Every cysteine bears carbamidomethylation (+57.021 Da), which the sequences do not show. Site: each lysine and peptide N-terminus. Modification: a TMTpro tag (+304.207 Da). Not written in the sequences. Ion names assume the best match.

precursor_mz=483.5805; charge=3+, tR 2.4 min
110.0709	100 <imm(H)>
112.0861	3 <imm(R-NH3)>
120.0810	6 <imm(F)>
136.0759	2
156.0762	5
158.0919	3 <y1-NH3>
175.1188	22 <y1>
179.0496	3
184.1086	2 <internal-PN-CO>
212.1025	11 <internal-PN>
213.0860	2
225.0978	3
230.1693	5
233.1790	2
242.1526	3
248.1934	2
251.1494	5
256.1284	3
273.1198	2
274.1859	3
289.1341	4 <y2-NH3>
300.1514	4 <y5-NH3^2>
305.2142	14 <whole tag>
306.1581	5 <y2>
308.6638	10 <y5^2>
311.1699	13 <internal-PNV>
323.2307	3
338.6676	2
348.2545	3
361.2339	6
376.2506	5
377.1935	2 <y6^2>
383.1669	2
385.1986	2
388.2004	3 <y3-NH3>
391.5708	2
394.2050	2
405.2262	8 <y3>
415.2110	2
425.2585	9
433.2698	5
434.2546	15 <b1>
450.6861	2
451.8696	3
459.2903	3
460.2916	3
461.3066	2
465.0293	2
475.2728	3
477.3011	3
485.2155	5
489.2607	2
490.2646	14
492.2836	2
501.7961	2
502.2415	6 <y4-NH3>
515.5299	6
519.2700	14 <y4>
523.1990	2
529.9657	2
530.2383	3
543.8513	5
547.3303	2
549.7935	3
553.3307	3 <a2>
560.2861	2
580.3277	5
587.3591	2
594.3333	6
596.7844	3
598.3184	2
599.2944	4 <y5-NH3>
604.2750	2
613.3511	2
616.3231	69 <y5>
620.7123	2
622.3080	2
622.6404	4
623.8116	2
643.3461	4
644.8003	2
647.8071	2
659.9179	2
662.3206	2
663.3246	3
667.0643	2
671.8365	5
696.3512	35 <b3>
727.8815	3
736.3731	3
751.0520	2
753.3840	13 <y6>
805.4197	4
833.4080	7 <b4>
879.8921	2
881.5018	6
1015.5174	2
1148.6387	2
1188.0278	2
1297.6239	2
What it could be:
- EFDHPNVMR (0.99)
Modified residues: only the fixed ones; Elemental formula: C57[13C]7H98N16[15N]2O18S; Precursor error: -0.4 ppm; Intensity explained: 61%; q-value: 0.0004; Source protein: Tyrosine-protein kinase receptor UFO (AXL, P30530); Protein positions: 591-599; Organism: Homo sapiens; Precursor neutral mass: 1447.720 Da

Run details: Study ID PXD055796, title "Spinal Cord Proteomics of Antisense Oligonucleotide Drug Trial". The sample was sourced from Homo sapiens. Experimental condition: run type: fraction series; material: spinal cord tissue; extract: high-pH reversed-phase peptide fraction; fraction: 55. Cleavage enzyme: trypsin. For these measurements the instrument was Orbitrap Astral and fragmentation was done by HCD.